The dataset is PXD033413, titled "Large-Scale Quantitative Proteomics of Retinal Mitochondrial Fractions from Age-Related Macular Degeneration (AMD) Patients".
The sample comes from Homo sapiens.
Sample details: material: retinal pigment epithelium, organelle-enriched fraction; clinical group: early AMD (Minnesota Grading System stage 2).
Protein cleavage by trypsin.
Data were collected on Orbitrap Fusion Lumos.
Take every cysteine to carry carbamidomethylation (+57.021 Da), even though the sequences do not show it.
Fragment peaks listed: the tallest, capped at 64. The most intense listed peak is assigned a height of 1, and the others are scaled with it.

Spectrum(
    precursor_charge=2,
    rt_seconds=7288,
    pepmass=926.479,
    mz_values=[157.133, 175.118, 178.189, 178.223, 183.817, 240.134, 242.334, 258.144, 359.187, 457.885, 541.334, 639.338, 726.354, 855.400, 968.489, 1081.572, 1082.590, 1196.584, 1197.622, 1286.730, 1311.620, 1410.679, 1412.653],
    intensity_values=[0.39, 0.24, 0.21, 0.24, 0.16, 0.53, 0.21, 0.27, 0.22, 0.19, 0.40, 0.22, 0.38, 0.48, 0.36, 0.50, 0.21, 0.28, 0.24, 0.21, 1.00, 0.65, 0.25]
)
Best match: AIEKVDDLLESYMGIR
Assignment confidence: 0.99
Modified residues: none
Monoisotopic mass: 1850.9448 Da
Matched intensity: 73%
Protein's organism: Homo sapiens
Annotation:
1311.62,y11
1410.68,y12
240.13,internal-EK-18
1081.57,y9
855.40,y7
541.33,b5
157.13,a2
726.35,y6
968.49,y8
1196.58,y10
258.14,internal-EK
175.12,y1
639.34,y5